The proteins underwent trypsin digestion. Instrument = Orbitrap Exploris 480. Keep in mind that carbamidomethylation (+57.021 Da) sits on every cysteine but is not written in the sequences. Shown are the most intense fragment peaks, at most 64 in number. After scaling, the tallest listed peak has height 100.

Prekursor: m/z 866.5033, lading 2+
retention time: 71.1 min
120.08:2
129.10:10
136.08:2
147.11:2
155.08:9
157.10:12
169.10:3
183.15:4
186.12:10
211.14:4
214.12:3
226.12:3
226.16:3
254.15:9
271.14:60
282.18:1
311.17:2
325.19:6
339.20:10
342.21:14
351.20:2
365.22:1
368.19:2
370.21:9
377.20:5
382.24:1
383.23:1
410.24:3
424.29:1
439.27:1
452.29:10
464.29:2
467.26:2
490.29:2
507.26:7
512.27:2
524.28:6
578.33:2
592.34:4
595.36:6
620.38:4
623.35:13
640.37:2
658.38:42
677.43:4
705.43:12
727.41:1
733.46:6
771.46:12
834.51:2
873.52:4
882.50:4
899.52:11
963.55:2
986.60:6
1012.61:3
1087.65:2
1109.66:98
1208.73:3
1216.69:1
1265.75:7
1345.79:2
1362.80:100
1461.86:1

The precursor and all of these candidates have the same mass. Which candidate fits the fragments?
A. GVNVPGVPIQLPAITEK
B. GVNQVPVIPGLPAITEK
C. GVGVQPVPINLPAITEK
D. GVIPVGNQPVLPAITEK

Answer A: GVNVPGVPIQLPAITEK.

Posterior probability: 99%
Peak identities:
129.10	a2
147.11	y1
155.08	PG internal
157.10	b2
169.10	PA internal
183.15	PI-CO internal
186.12	VN-CO internal
211.14	PI internal
214.12	VN internal
254.15	VPG internal
271.14	b3
282.18	LPA internal
311.17	NVP internal
339.20	PIQ internal
342.21	a4
351.20	PGVP internal
368.19	NVPG internal
370.21	b4
377.20	y3
383.23	PAIT internal
410.24	VNVP internal
439.27	a5
452.29	PIQL internal
464.29	PGVPI internal
467.26	b5
490.29	y4
507.26	b6-NH3
512.27	PAITE internal
524.28	b6
592.34	PGVPIQ internal
595.36	a7
620.38	PIQLPA internal
623.35	b7
640.37	y6-H2O
658.38	y6
771.46	y7
882.50	y8-NH3
899.52	y8
1012.61	y9
1109.66	y10
1208.73	y11
1265.75	y12
1362.80	y13
1461.86	y14